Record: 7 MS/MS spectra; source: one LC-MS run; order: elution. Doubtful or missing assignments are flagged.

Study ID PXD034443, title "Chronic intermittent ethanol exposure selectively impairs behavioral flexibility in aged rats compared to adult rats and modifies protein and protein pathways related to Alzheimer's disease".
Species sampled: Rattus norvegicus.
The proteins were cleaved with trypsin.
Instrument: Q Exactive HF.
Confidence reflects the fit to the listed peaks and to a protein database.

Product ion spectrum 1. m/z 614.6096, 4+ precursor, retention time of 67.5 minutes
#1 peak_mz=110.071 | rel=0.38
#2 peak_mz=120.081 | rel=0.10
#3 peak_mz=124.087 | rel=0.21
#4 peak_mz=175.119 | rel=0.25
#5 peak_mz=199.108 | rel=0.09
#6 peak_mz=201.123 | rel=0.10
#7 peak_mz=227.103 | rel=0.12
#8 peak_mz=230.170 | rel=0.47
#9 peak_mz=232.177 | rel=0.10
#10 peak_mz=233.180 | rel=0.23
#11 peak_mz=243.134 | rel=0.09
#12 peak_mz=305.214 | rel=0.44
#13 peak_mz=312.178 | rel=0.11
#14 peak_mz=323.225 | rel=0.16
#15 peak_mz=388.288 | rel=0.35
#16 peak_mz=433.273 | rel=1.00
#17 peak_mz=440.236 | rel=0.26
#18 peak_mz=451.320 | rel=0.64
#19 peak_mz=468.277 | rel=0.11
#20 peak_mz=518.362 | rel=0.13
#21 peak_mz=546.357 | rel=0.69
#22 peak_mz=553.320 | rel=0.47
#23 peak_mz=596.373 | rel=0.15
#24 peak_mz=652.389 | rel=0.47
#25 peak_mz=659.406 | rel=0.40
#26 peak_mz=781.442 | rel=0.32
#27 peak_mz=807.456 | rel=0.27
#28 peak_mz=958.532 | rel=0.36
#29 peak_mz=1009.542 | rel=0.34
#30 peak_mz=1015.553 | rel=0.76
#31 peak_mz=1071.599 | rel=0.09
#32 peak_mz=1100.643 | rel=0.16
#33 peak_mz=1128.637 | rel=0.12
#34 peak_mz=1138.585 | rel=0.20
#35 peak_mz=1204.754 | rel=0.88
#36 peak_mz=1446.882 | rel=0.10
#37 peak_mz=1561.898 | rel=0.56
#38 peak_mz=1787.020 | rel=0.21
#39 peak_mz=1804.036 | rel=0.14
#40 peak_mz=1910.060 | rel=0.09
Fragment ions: y1 (175.119) | y2 (312.178) | y3 (440.236) | y4 (553.320) | y5 (652.389) | y8 (1009.542) | y9 (1138.585) | y13 (1910.060) | b1 (433.273) | b2 (546.357) | b5 (1204.754) | b7 (1446.882) | b8 (1561.898) | b10 (1804.036) | b10-17 (1787.020) | a2 (518.362) | int. PE-28 (199.108) | int. PE (227.103) | int. LE (243.134) | int. PEK[+304.2071] (659.406) | immonium H (110.071) | whole tag (305.214)
Peptide call: [+304.2071]-QIPEK[+304.2071]LEDLEVIQHR (confident, 99%)
Modifications: a TMTpro tag on the N-terminus and a TMTpro tag on K5
Protein's organism: Rattus norvegicus
Termini: one end was not made by the enzyme

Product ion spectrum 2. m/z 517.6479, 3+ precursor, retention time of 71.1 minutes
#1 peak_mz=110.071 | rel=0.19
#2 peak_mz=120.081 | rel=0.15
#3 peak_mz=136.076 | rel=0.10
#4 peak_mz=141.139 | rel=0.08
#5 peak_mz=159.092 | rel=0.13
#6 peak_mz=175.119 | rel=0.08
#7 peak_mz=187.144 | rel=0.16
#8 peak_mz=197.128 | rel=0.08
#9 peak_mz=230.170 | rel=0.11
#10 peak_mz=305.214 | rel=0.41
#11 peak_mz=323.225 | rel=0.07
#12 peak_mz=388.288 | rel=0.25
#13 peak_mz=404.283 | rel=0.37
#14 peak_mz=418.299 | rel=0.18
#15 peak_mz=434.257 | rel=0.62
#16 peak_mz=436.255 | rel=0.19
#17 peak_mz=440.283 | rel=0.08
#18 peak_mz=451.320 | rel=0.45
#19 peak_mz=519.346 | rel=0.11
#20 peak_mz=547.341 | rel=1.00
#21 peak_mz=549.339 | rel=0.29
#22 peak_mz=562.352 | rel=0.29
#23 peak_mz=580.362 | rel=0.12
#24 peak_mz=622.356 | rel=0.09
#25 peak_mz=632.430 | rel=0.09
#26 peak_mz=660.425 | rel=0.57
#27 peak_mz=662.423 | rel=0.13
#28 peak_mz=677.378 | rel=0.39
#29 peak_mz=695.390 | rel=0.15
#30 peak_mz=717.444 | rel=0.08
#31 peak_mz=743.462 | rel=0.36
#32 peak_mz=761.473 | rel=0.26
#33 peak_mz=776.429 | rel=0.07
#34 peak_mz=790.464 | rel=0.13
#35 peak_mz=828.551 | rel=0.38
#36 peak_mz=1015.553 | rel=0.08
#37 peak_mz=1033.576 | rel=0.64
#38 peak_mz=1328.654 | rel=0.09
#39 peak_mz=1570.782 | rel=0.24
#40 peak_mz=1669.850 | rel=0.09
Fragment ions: no assignments
Peptide call: unknown

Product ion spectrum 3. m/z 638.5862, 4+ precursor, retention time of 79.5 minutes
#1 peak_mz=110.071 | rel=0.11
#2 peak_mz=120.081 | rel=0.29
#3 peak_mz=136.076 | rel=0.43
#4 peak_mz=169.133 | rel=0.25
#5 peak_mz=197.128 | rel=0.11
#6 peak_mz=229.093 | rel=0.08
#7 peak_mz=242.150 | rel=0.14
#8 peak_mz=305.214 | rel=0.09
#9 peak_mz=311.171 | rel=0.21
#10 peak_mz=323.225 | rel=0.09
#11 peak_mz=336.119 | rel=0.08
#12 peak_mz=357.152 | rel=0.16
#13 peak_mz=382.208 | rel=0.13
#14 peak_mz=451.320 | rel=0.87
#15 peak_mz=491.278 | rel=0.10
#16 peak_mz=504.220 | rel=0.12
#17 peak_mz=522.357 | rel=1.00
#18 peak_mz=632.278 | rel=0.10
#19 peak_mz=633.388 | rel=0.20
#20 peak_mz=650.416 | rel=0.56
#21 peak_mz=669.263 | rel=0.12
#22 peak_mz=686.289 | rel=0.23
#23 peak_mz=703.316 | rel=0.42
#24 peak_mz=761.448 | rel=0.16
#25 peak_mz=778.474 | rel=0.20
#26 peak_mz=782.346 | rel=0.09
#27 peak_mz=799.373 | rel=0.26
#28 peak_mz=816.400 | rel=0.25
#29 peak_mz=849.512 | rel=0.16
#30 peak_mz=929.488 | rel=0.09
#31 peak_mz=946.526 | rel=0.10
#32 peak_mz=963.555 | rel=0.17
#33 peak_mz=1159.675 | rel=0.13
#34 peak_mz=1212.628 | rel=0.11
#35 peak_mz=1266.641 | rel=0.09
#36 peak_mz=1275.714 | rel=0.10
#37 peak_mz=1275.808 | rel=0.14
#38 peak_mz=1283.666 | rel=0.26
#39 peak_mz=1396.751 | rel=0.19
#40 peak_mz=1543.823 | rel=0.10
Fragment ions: y1 (451.320) | y2 (522.357) | y3 (650.416) | y4 (778.474) | y5 (849.512) | y6 (963.555) | y8 (1159.675) | b2 (229.093) | b3 (357.152) | b4 (504.220) | b5 (632.278) | b6 (703.316) | b7 (816.400) | b8 (929.488) | y3-17 (633.388) | y4-17 (761.448) | y6-17 (946.526) | b6-17 (686.289) | b7-17 (799.373) | int. PV-28 (169.133) | int. PV (197.128) | int. LQ (242.150) | int. PVN (311.171) | int. YGD (336.119) | int. PVNA (382.208) | immonium F (120.081) | immonium Y (136.076) | whole tag (305.214)
Peptide call: NNQFQALLQYGDPVNAQQAK[+304.2071] (confident, 99%)
Modifications: a TMTpro tag on K20
Protein's organism: Rattus norvegicus

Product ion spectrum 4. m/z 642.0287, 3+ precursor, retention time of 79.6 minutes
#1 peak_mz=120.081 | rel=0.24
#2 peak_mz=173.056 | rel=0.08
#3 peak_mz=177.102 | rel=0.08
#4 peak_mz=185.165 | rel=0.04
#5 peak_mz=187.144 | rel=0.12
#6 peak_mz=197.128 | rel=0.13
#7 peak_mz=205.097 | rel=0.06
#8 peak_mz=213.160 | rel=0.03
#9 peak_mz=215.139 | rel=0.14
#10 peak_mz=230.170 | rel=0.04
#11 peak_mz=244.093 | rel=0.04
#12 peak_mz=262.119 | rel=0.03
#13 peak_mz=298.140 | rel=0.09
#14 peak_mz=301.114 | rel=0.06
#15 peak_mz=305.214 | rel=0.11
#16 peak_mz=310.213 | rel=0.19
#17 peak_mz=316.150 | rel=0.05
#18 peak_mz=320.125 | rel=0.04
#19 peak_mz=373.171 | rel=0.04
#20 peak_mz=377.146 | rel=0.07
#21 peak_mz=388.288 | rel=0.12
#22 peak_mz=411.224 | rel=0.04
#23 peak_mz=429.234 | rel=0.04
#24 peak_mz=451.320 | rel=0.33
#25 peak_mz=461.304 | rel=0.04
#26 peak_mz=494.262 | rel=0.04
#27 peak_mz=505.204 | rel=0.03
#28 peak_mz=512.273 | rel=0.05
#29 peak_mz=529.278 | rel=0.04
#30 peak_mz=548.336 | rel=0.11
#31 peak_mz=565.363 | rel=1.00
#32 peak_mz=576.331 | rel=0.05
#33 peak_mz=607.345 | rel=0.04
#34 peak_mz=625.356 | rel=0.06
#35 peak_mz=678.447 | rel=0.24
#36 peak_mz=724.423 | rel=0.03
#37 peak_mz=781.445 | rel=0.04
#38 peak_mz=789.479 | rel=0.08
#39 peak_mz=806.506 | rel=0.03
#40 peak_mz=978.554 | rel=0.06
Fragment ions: y1 (451.320) | y2 (565.363) | y3 (678.447) | y4 (806.506) | y6 (978.554) | b2 (215.139) | y2-17 (548.336) | y4-17 (789.479) | b2-18 (197.128) | b3-18 (310.213) | b6-18 (625.356) | b7-18 (724.423) | b8-18 (781.445) | a2 (187.144) | int. GD (173.056) | int. GF-28 (177.102) | int. IV-28 (185.165) | int. GF (205.097) | int. IV (213.160) | int. DQ (244.093) | int. GFG (262.119) | int. VDT-18 (298.140) | int. GDQ (301.114) | int. VDT (316.150) | int. FGD (320.125) | int. DTVG (373.171) | int. GFGD (377.146) | int. TIVD (429.234) | immonium F (120.081) | whole tag (305.214)
Peptide call: LTIVDTVGFGDQINK[+304.2071] (fairly confident, 90%)
Modifications: a TMTpro tag on K15
Protein's organism: Rattus norvegicus

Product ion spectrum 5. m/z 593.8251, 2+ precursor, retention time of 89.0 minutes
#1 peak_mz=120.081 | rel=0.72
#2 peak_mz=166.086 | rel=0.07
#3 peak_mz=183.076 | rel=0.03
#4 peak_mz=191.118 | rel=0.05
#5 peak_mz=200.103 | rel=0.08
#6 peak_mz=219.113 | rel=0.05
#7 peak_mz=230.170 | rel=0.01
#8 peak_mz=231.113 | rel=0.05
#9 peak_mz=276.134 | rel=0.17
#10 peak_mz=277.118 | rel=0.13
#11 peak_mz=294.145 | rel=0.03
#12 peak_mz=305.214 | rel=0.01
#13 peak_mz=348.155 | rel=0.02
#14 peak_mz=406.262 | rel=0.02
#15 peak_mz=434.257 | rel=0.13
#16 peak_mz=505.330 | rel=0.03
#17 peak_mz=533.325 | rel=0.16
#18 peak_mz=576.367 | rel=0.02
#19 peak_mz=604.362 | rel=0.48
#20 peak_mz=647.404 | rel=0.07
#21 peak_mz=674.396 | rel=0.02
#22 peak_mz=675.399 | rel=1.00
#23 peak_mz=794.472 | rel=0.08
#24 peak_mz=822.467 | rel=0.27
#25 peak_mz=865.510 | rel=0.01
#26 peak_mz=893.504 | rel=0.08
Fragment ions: y1 (166.086) | y2 (294.145) | b1 (434.257) | b2 (533.325) | b3 (604.362) | b4 (675.399) | b5 (822.467) | b6 (893.504) | y2-18 (276.134) | y2-17 (277.118) | y3-17 (348.155) | a1 (406.262) | a2 (505.330) | a3 (576.367) | a4 (647.404) | a5 (794.472) | a6 (865.510) | int. AF-28 (191.118) | int. AQ (200.103) | int. AF (219.113) | immonium F (120.081) | whole tag (305.214)
Peptide call: [+304.2071]-EVAAFAQF (confident, 99%)
Modifications: a TMTpro tag on the N-terminus
Termini: one end was not made by the enzyme

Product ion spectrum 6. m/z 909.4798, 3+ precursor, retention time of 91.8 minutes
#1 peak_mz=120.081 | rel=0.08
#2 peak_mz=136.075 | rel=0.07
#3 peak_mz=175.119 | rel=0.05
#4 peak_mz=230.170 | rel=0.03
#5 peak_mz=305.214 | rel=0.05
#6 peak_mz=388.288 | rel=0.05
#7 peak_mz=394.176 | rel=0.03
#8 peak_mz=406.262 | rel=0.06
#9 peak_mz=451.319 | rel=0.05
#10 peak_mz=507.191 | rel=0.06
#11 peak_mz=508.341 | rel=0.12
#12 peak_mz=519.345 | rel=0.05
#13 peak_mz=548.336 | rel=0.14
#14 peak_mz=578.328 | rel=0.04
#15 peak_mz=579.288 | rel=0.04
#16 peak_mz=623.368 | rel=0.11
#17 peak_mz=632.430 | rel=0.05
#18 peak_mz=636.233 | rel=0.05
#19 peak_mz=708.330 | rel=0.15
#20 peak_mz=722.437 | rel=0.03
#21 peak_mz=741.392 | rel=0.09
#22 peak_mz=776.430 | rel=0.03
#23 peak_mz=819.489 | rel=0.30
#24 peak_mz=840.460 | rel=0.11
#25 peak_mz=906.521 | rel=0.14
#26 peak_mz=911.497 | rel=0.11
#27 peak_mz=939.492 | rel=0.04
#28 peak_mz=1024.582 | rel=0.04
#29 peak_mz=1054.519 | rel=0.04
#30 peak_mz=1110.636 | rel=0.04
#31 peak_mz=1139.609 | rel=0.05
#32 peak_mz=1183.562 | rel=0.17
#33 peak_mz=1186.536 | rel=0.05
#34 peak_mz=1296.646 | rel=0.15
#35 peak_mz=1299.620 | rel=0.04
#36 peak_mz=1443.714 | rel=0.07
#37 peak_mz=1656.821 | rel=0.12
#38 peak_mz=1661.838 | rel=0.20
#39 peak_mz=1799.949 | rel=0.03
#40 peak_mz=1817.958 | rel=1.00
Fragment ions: y1 (451.319) | y2 (508.341) | y3 (623.368) | y4 (722.437) | y5 (819.489) | y6 (906.521) | b2 (548.336) | b4 (776.430) | b5 (939.492) | b6 (1054.519) | b7 (1183.562) | b8 (1296.646) | b9 (1443.714) | a5 (911.497) | int. PMYD (507.191) | int. PMYDE (636.233) | immonium F (120.081) | immonium Y (136.075) | whole tag (305.214)
Peptide call: DK[+304.2071]PMYDEIFYTLSPVDGK[+304.2071] (confident, 99%)
Modifications: a TMTpro tag on K2 and a TMTpro tag on K18
Protein's organism: Rattus norvegicus

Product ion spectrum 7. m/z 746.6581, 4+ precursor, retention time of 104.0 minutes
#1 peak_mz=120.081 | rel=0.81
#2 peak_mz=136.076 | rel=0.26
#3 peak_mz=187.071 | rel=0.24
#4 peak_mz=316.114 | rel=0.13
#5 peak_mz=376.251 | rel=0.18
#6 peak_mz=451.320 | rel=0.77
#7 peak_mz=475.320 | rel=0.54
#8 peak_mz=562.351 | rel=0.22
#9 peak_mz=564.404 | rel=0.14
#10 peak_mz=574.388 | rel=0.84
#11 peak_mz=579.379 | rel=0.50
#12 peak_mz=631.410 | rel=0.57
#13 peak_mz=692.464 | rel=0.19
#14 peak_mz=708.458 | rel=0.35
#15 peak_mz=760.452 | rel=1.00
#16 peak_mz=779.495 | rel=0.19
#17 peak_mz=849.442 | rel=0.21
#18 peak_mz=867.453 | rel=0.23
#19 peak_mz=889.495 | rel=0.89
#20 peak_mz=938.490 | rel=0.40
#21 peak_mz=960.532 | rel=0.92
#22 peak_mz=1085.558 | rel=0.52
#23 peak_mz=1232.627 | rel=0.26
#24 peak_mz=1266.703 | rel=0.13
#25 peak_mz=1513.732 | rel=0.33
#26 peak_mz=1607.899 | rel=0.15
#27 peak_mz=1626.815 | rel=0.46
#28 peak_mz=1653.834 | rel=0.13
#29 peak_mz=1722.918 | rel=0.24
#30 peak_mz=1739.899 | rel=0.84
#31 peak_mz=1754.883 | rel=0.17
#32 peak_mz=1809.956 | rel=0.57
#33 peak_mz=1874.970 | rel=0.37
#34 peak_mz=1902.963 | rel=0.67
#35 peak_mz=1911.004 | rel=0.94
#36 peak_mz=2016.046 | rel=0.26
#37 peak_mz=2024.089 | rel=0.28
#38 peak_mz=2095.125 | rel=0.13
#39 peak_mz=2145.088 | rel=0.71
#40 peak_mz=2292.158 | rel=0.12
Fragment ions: y1 (451.320) | y2 (579.379) | y3 (692.464) | y11 (1722.918) | y12 (1809.956) | y13 (1911.004) | y14 (2024.089) | y15 (2095.125) | b1 (376.251) | b2 (475.320) | b3 (574.388) | b4 (631.410) | b5 (760.452) | b6 (889.495) | b7 (960.532) | b12 (1513.732) | b13 (1626.815) | b14 (1739.899) | b15 (1902.963) | b16 (2016.046) | b17 (2145.088) | b18 (2292.158) | y2-17 (562.351) | a15 (1874.970) | int. GE (187.071) | int. GEE (316.114) | immonium F (120.081) | immonium Y (136.076)
Peptide call: [+304.2071]-AVVGEEALTSDDLLYLEFLQK[+304.2071] with a sodium ion in place of a proton (+21.982 Da) (unlocalised) (fairly confident, 90%)
Protein's organism: Rattus norvegicus